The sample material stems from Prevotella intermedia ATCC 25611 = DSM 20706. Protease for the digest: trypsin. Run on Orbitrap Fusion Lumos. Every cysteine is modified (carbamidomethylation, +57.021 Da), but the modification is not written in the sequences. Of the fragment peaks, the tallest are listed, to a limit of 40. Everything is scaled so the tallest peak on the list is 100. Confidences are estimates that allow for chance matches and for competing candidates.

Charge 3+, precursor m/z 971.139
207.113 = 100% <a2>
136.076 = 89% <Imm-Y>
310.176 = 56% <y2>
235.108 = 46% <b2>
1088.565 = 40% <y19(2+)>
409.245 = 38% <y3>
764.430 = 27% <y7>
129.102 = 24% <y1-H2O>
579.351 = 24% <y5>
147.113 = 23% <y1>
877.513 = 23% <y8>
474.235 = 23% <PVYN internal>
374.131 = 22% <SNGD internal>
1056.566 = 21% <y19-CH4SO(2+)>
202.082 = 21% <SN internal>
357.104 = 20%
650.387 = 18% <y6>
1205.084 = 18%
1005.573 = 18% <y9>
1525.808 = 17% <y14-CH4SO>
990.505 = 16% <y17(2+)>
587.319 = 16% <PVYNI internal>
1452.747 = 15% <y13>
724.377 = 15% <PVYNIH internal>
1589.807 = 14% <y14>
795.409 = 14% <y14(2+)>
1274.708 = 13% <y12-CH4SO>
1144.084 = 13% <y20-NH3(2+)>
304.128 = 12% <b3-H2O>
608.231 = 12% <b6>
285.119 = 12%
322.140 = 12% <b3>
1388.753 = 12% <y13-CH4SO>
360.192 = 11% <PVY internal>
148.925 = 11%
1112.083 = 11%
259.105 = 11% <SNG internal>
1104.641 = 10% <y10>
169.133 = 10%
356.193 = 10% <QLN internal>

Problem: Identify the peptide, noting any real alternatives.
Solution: AYSNGDQPVYNIHNSM[Oxidation]VQLNAGIVYK
Chance of being right: 0.99
Alternatives: none found